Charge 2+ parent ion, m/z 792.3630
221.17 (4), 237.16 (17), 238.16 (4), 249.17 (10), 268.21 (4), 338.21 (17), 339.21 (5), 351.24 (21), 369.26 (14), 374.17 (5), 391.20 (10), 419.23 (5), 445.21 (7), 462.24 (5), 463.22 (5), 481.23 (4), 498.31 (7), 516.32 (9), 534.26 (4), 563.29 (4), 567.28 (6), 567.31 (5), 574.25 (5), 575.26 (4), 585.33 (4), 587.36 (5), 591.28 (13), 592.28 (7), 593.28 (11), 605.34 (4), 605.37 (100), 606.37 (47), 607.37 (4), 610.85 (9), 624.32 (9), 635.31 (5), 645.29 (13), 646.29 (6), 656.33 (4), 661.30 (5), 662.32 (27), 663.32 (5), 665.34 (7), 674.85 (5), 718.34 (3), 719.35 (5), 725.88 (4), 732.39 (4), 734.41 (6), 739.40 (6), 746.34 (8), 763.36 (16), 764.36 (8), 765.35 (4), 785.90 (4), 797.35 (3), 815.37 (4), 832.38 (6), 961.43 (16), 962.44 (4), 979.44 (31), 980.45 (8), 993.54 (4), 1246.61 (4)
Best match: QDFAEATSEPGLTFA
Confidence in the match: 99%
Modified residues: none
Molecular formula: C70H102N16O26
Monoisotopic mass: 1582.7151 Da
Mass error: -2.3 ppm
Matched intensity: 64%
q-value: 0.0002
From protein: Saccharopepsin (PEP4, P07267)
Protein positions: 176-190
Measured neutral mass: 1582.711 Da
Order not fixed by the main ion series: Q1-F3, P10-L12, F14-A15
Matched peaks: y2 237.16 | y3 338.21 | y6 605.37 | y7 734.41 | y10 993.54 | b3 391.20 | b4 462.24 | b5 591.28 | b6 662.32 | b7 763.36 | b9 979.44 | b12 1246.61 | y6-H2O 587.36 | b3-NH3 374.17 | b4-NH3 445.21 | b5-NH3 574.25 | b6-NH3 645.29 | b7-NH3 746.34 | b8-H2O 832.38 | b9-H2O 961.43 | a5 563.29 | b5 iso1 592.28 | y6 iso1 606.37 | b6-NH3 iso1 646.29 | b6 iso1 663.32 | b7 iso1 764.36 | b9 iso1 980.45

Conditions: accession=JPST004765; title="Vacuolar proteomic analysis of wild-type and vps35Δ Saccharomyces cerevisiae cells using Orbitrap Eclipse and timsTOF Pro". Source organism: Saccharomyces cerevisiae. Conditions of this sample: strain: BY4741; material: isolated vacuoles; genotype: wild type; time: stationary phase. The digest was prepared with trypsin. Fragment tolerance: 0.5 m/z.